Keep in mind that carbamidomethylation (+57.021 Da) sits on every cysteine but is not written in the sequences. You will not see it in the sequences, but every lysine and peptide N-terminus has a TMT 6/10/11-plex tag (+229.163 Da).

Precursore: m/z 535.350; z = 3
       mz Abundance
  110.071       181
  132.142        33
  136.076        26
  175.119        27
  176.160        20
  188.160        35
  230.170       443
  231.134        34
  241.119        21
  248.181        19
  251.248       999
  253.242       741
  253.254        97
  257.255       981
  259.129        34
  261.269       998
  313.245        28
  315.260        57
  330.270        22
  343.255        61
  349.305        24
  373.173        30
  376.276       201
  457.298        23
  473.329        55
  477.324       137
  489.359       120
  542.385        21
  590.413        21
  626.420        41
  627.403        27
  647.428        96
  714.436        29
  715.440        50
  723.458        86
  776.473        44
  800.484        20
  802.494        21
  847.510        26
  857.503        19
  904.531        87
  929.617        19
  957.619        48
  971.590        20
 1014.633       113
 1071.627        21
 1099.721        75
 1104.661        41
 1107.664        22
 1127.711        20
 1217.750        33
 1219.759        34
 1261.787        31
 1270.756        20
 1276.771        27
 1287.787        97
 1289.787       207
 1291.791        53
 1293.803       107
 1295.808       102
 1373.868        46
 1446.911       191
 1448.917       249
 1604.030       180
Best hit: LKGAEGITK
Estimated confidence: probable, 90%
Other contenders: -
PTMs: only the fixed ones | Molecular formula: C64[13C]12H133N14[15N]3O19 | Bonds covered: 8 of 8 | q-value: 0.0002 | Protein: Lethal(2) giant larvae protein (MGAL_10B072131, A0A8B6C4P6) | Position in protein: 145-153 | Protein's organism: Mytilus galloprovincialis | Residues the ladder does not order: none
Assignments: tag ion = 230.170, y1 = 376.276, precursor = 1604.030, y2 = 477.324, b6 = 1014.633, y4 = 647.428, y7 = 904.531, a7 = 1099.721, b1 = 343.255, a1 = 315.260, b5 = 957.619, y5 = 776.473, y8 = 1261.787, y6 = 847.510, y3 = 590.413, b7 = 1127.711, a5 = 929.617

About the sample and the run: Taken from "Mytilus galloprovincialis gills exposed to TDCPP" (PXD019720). Source species: Mytilus galloprovincialis. Recorded for this sample: run type: fraction series; material: gills; mixed conditions: control, solvent control (acetone) and TDCPP 10 µg/L at 7 and 28 days; extract: high pH reversed-phase peptide fraction; fraction: fraction 7. Enzyme used for proteolysis: trypsin. Tandem mass spectra were obtained on LTQ Orbitrap Elite.